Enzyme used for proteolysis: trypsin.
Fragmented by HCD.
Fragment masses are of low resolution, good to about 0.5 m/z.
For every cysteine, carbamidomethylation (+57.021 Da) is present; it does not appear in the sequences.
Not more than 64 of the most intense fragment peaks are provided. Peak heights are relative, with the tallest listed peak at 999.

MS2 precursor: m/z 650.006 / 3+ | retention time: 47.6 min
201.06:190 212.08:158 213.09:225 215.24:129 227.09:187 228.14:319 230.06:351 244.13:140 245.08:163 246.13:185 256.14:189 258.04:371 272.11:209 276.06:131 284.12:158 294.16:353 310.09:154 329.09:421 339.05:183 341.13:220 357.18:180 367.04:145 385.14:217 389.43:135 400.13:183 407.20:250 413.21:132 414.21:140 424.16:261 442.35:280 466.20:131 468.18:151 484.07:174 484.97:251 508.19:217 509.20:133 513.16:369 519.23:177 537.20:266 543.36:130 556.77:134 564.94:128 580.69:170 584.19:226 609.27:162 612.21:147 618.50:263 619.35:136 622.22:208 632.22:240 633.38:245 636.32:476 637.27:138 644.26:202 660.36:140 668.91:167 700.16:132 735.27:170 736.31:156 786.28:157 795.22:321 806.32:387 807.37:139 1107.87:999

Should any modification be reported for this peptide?
No reportable modification.

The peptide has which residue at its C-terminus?
Lysine, symbol K.

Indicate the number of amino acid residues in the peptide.
Its length is 19 residues.

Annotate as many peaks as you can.
294.16 (y2), 407.20 (y3), 508.19 (y4), 636.32 (y5), 735.27 (y6), 806.32 (y7), 468.18 (y8²⁺), 618.50 (y11²⁺), 668.91 (y12²⁺), 258.04 (b3), 329.09 (b4), 513.16 (b6), 612.21 (b7), 276.06 (y2-H2O), 424.16 (b5-H2O), 230.06 (a3), 414.21 (a5), 644.26 (prec-H2O³⁺), 637.27 (y5 iso1), 807.37 (y7 iso1)

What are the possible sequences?
GAEALAVTENGEAVQTIFK
Est. probability: 0.99

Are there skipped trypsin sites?
None.

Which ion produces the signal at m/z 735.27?
m/z 735.27 = y6; the last 6 residues (VQTIFK), charge 1+.